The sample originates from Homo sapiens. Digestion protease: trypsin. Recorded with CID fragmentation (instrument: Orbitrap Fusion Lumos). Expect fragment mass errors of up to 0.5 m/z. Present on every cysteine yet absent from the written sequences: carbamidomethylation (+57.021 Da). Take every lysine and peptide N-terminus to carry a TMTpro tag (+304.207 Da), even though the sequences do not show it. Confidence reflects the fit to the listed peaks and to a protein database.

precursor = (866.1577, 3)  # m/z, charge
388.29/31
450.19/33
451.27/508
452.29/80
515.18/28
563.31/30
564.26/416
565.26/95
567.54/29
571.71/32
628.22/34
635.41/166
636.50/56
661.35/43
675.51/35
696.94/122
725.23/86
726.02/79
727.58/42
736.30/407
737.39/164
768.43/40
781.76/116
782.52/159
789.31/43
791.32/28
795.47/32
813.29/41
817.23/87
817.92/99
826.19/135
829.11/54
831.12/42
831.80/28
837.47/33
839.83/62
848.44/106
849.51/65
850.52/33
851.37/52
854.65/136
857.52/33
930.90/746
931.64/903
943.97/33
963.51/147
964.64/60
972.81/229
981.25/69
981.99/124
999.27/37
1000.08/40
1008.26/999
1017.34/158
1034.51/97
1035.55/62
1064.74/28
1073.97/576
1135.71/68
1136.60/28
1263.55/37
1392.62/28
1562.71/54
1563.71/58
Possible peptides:
#1 DAGLQAFQQEGIANITALK 0.99
Modified residues: only the fixed ones
Monoisotopic mass: 2595.4517 Da
Intensity explained: 68%
Backbone bonds with an ion: 12 of 18
Source protein: Spectrin alpha chain, non-erythrocytic 1 (SPTAN1, Q13813)
Protein positions: 2022-2040
Organism: Homo sapiens
Peptide ends: one end was not made by the enzyme
Residues the ladder does not order: D1-L4, A6-F7, N14-I15
Fragment annotation: 451.27 y1, 452.29 y1 M+1, 564.26 y2, 565.26 y2 M+1, 635.41 y3, 636.50 y3 M+1, 661.35 b4, 696.94 b10++, 725.23 b11++, 736.30 y4, 737.39 y4 M+1, 781.76 b12++, 789.31 b5, 795.47 y12++, 817.92 b13++, 930.90 b15++, 963.51 y6, 964.64 y6 M+1, 972.81 b16-H2O++ or b16-NH3++, 981.99 b16++, 1008.26 b17-H2O++, 1017.34 b17++, 1034.51 y7, 1035.55 y7 M+1, 1073.97 b18++, 1263.55 b9, 1392.62 b10, 1562.71 b12, 1563.71 b12 M+1